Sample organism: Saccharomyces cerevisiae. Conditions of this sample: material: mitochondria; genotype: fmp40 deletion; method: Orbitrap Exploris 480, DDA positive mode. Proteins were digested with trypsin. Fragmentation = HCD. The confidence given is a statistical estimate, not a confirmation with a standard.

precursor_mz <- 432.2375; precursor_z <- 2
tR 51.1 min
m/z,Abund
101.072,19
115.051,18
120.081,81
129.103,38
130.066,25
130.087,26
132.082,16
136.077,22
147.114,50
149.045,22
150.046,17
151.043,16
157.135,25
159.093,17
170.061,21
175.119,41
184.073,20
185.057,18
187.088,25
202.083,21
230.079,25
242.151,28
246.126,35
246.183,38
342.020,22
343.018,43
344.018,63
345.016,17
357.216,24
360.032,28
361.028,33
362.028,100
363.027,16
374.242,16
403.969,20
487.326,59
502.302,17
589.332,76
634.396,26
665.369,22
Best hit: NDFLQVK (very strong)
Error: +6.5 ppm
Backbone bonds with an ion: 5 of 6
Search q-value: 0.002
From protein: Rotenone-insensitive NADH-ubiquinone oxidoreductase, mitochondrial (NDI1, P32340)
Location: 367-373
Specificity: one end was not made by the enzyme
Order not fixed by the main ion series: N1-D2
Interpreted peaks:
- 101.072: imm Q
- 120.081: imm F
- 129.103: y1-18
- 130.087: y1-17
- 147.114: y1
- 202.083: a2
- 230.079: b2
- 246.183: y2
- 357.216: y3-17
- 374.242: y3
- 487.326: y4
- 634.396: y5